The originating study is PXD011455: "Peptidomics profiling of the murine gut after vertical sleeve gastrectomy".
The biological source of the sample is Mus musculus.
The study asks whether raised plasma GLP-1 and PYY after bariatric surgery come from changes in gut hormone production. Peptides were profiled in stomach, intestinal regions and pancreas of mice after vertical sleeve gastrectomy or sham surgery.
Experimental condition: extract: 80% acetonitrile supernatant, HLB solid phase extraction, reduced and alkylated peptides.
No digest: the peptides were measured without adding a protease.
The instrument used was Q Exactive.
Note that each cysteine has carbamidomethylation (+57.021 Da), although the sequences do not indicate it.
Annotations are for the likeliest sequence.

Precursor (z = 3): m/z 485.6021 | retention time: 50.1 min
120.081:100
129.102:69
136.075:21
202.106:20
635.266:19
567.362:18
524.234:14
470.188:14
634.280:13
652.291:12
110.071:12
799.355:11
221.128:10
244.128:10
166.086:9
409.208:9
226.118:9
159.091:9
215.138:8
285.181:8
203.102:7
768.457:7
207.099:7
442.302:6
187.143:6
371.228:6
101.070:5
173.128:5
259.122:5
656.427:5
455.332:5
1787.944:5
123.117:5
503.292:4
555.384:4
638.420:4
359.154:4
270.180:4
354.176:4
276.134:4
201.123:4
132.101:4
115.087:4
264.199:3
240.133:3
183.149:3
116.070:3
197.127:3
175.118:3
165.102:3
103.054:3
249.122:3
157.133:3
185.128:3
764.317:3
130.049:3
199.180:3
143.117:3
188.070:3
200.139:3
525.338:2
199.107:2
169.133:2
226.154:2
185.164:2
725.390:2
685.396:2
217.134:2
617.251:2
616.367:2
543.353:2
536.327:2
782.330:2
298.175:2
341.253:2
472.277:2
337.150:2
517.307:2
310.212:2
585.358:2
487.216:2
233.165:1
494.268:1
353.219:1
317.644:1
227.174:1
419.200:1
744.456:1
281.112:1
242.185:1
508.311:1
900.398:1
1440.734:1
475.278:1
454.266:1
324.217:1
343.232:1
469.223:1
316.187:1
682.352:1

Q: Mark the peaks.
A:
- y1 +F, 166.086
- y2 +D, 281.112
- y3 +K, 409.208
- y4 +D, 524.234
- y5 +Q, 652.291
- y6 +F, 799.355
- y7 +T, 900.398
- b3 +VKI, 341.253
- b4 +T, 442.302
- b5 +I, 555.384
- b6 +T, 656.427
- y5-18, 634.280
- y5-17, 635.266
- y5-18^2, 317.644
- y6-17, 782.330
- b6-18, 638.420
- int TIT-18, 298.175
- int TIT, 316.187
- int KIT, 343.232
- int DKD, 359.154
- int QDKD, 487.216
- immonium Q, 101.070
- immonium F, 120.081

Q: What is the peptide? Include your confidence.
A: VKITITFQDKDF
Certainty: almost certain
Lower-ranked matches: none in contention

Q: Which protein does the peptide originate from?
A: Galectin-2 (Lgals2, Q9CQW5), residues 82 to 93.

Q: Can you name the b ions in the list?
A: b3, b4, b5 and b6.

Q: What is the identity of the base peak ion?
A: m/z 120.081 is immonium F: the immonium ion of phenylalanine.